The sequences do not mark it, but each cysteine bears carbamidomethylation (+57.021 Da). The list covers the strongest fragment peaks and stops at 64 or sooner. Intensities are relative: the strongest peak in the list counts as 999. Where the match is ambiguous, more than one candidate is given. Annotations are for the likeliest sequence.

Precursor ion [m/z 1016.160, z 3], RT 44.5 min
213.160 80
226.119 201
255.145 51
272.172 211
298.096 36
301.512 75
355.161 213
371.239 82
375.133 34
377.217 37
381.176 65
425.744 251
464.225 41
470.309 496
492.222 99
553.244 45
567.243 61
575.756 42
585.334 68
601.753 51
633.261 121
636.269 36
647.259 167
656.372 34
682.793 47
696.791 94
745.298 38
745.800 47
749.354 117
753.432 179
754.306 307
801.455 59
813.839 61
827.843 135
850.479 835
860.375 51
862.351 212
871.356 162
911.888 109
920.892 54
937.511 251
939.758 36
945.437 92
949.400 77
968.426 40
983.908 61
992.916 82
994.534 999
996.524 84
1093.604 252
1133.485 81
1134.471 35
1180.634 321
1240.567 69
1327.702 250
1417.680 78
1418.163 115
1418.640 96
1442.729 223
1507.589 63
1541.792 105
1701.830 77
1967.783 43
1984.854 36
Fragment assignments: y2 +PR at 272.172, y3 +V at 371.239, y4 +V at 470.309, y5 +D at 585.334, y6 +A at 656.372, y7 +P at 753.432, y7^2+ at 377.217, y8 +P at 850.479, y8^2+ at 425.744, y9 +S at 937.511, y10 +G at 994.534, y11 +V at 1093.604, y12 +S at 1180.634, y13 +F at 1327.702, y14 +D at 1442.729, y15 +V at 1541.792, y16 +C at 1701.830, y23^2+ at 1240.567, y26^3+ +PQE at 945.437, b2 +VI at 213.160, y2-NH3 at 255.145, b17-H2O^2+ at 968.426, internal-PQ at 226.119, internal-CH at 298.096, internal-PQE at 355.161, internal-CVD at 375.133, internal-PPAD at 381.176, internal-PQEH at 492.222
Rank 1: VIPQEHSGISCHCVDFSVGSPPADVVPR
Chance of being right: 0.99
Modifications: only the fixed ones | Molecular formula: C131H204N38O42S2 | Calculated monoisotopic mass: 3045.4437 Da | Bond coverage: 17 of 27 | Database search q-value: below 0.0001 | Precursor neutral mass: 3045.458 Da | Residues the ladder does not order: V1-I2, P3-E5, H6-H12, P27-R28

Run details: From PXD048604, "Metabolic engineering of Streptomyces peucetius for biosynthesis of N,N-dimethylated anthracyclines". The material is from Streptomyces peucetius subsp. caesius. Peptides were generated by digestion with trypsin. Instrument: Q Exactive HF (fragmentation by HCD).